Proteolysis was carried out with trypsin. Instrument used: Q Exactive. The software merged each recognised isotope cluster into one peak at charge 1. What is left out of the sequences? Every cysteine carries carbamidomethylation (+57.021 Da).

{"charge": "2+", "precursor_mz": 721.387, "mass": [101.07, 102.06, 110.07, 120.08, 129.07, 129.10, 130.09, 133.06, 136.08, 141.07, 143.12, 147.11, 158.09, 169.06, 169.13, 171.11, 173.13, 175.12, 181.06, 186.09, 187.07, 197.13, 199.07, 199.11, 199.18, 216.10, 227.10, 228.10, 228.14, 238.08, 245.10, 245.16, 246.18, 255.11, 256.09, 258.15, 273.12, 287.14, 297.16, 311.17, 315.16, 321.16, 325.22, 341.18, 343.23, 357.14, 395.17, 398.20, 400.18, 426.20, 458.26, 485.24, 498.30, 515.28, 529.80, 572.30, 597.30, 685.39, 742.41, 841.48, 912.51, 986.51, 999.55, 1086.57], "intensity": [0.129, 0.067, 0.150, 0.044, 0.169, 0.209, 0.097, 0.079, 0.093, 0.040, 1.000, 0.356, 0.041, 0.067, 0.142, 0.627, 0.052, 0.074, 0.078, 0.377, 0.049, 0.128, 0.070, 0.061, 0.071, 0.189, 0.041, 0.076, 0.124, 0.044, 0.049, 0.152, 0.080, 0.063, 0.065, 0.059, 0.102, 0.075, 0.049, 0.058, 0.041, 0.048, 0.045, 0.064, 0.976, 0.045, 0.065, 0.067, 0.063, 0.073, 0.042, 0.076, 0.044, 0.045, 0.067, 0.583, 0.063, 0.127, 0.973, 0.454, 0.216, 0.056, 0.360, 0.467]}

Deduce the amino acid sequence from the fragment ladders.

Charge 2+ and m/z 721.387 put the neutral mass of the precursor at 1440.759 Da.

y ions: C-terminus first, starting mass water plus a proton (19.018):
y1 147.11: +128.09 = K
y2 246.18: +99.07 = V
y3 343.23: +97.05 = P
y4 458.26: +115.03 = D
y5 515.28: +57.02 = G
y6 572.30: +57.02 = G
y7 685.39: +113.09 = L/I
y8 742.41: +57.02 = G
y9 841.48: +99.07 = V
y10 912.51: +71.03 = A
y11 999.55: +87.04 = S
y12 1086.57: +87.02 = S
MH+ exceeds the last y ion by 355.20, corresponding to a gap, not read here

b ladder (N-terminus first), start = proton (1.007):
b2 171.11: +170.10 = perhaps A + V, or G + L/I (order unknown)
b3 228.14: +57.03 = G

The complement of y 1086.57 lies 128.06 from b 228.14: Q

From these steps alone: [170.10]GQSSAVGLGGDPVK. L = Leu or Ile.

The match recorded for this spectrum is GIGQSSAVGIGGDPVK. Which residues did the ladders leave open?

170.10 = GI (calculated 170.106)
Total: 1440.757 Da calculated, 1440.759 Da from the precursor.

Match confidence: 0.99
Annotated peaks:
- 101.07: immonium Q
- 129.10: y1-H2O
- 130.09: y1-NH3
- 143.12: a2
- 147.11: y1
- 158.09: internal GQ-CO
- 169.13: internal PV-CO
- 171.11: b2
- 186.09: internal GQ
- 197.13: internal PV
- 216.10: internal QS
- 228.14: b3
- 246.18: y2
- 255.11: internal GQS-H2O
- 258.15: internal SAV
- 273.12: internal GQS
- 325.22: y3-H2O
- 343.23: y3
- 426.20: b5-NH3
- 458.26: y4
- 515.28: y5
- 572.30: y6
- 685.39: y7
- 742.41: y8
- 841.48: y9
- 912.51: y10
- 999.55: y11
- 1086.57: y12